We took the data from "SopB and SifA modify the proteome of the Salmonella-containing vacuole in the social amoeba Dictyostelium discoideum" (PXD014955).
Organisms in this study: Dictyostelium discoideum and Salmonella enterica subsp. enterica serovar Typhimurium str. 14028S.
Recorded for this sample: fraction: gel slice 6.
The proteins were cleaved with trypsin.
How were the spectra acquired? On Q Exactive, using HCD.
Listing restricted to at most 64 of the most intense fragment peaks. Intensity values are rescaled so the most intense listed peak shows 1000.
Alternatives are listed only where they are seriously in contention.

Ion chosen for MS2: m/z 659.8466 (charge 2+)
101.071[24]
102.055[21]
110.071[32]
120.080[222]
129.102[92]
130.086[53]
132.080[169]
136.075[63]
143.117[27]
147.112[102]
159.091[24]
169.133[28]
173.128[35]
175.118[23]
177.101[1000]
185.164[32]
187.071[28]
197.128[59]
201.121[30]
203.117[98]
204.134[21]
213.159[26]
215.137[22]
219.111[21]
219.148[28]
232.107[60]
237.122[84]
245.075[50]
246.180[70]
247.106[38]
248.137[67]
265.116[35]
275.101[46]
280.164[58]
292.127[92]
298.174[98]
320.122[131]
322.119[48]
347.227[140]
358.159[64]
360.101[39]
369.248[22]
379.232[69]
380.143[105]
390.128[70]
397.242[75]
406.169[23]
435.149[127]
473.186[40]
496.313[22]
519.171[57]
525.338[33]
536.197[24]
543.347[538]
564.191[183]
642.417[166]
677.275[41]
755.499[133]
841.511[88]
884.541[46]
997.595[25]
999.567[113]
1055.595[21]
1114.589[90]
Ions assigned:
- y1, 147.112
- y2, 246.180
- y3, 347.227
- y5, 543.347
- y6, 642.417
- y7, 755.499
- y8, 884.541
- y9, 999.567
- y10, 1114.589
- b2, 320.122
- b3, 435.149
- b4, 564.191
- b5, 677.275
- y1-H2O, 129.102
- y1-NH3, 130.086
- y5-H2O, 525.338
- y7-H2O(2+), 369.248
- a1, 177.101
- a2, 292.127
- a4, 536.197
- internal VP-CO, 169.133
- internal VT-CO, 173.128
- internal IV-CO, 185.164
- internal VP, 197.128
- internal VT, 201.121
- internal IV, 213.159
- internal DE, 245.075
- internal PVT-H2O, 280.164
- internal PVT, 298.174
- internal DEI, 358.159
- internal DDE, 360.101
- internal VPVT, 397.242
- internal DDEI, 473.186
- imm. E, 102.055
- imm. F, 120.080
ID: [Carbamidomethyl]-FDDEIVPVTVK (prob. 0.90)
Monoisotopic mass: 1317.6816 Da
Error: -2.3 ppm
Explained intensity: 74%
Bond coverage: 9 of 10
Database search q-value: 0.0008
Source protein: acetyl-CoA C-acyltransferase (DDB_G0274339, Q86IY4)
Residues: 217-227
Species: Dictyostelium discoideum
Order not shown by the fragments: P7-V8